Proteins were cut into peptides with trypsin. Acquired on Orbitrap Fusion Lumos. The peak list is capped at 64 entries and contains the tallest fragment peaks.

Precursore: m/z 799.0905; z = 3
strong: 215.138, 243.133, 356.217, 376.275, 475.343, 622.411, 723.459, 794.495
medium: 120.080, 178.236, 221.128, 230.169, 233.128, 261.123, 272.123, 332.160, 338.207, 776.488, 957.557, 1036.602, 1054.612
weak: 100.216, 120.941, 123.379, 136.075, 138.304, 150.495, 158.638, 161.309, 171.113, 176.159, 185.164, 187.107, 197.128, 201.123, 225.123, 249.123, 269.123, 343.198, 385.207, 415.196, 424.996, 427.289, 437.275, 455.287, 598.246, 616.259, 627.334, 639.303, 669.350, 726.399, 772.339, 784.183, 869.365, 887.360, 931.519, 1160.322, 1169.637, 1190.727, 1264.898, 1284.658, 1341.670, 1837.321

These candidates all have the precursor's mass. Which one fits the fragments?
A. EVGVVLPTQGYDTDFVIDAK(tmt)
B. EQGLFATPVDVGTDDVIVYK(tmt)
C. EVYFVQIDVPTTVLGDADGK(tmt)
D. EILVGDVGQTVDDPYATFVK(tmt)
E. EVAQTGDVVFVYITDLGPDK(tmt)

D

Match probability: 99%
Peak labels: 120.080 (imm F) | 136.075 (imm Y) | 201.123 (internal TV) | 215.138 (a2) | 221.128 (internal TF-CO) | 225.123 (b2-H2O) | 230.169 (tag ion) | 233.128 (internal PY-CO) | 243.133 (b2) | 249.123 (internal TF) | 261.123 (internal PY) | 272.123 (internal VGD) | 332.160 (internal PYA) | 338.207 (b3-H2O) | 356.217 (b3) | 376.275 (y1) | 385.207 (internal LVGD) | 427.289 (a4) | 437.275 (b4-H2O) | 455.287 (b4) | 475.343 (y2) | 622.411 (y3) | 627.334 (b6) | 723.459 (y4) | 726.399 (b7) | 776.488 (y5-H2O) | 794.495 (y5) | 957.557 (y6) | 1036.602 (y7-H2O) | 1054.612 (y7) | 1169.637 (y8) | 1284.658 (y9)